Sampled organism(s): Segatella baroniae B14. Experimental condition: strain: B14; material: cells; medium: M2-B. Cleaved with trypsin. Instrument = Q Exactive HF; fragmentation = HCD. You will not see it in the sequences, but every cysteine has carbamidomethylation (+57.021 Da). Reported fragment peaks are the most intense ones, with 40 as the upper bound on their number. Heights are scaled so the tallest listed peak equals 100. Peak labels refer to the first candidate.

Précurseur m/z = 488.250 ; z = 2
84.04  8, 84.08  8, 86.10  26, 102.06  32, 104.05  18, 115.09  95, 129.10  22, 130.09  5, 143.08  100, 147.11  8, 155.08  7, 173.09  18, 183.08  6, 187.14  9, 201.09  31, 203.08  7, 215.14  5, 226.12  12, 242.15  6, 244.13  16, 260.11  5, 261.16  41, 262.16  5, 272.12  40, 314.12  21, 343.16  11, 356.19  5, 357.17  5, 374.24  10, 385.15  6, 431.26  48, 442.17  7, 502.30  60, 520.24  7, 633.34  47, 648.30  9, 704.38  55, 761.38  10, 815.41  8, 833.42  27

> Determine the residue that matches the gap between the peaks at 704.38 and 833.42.
Delta = 129.04; match: glutamate (E) (residue mass 129.04).

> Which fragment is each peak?
  143.08 b2
  115.09 a2
  502.30 y5
  704.38 y7
  431.26 y4
  633.34 y6
  261.16 y2
  272.12 b3
  102.06 imm E
  201.09 internal AE
  833.42 y8
  86.10 imm L/I
  129.10 y1-H2O
  173.09 internal AE-CO
  104.05 imm M
  244.13 a3
  343.16 b4
  374.24 y3
  147.11 y1
  84.08 imm K-NH3
  84.04 imm E-H2O
  815.41 y8-H2O
  203.08 internal AM
  242.15 internal AGL
  183.08 internal AE-H2O
  260.11 internal MAG
  130.09 y1-NH3
  356.19 internal AGLN

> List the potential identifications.
1. AAEAMAGLNK | 0.99